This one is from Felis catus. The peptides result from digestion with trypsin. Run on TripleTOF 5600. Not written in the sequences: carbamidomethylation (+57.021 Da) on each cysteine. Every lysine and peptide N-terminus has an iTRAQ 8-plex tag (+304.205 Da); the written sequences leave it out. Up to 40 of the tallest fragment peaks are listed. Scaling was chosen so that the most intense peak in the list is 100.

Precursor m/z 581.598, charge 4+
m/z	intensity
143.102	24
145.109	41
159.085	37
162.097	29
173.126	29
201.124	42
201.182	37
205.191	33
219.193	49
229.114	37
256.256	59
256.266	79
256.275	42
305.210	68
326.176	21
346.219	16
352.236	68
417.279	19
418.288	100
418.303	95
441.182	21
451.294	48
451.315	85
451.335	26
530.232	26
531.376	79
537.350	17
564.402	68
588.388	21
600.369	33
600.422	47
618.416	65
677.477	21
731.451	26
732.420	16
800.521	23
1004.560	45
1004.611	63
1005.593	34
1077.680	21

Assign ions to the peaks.
y1 +K (451.315), y2 +L (564.402), y3 +I (677.477), y7 (1077.680), b1 +I (418.303), b2 +L (531.376), b3 +S (618.416), b7 (1004.611), b5-18 (800.521), cleaved tag (305.210)

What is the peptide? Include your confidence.
1. ILSISADIETIGEILK: 99%

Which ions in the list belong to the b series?
b1, b2, b3 and b7.

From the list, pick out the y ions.
y1, y2, y3 and y7.

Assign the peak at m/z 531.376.
The ion at m/z 531.376 is b2, corresponding to the first 2 residues (IL), charge 1+.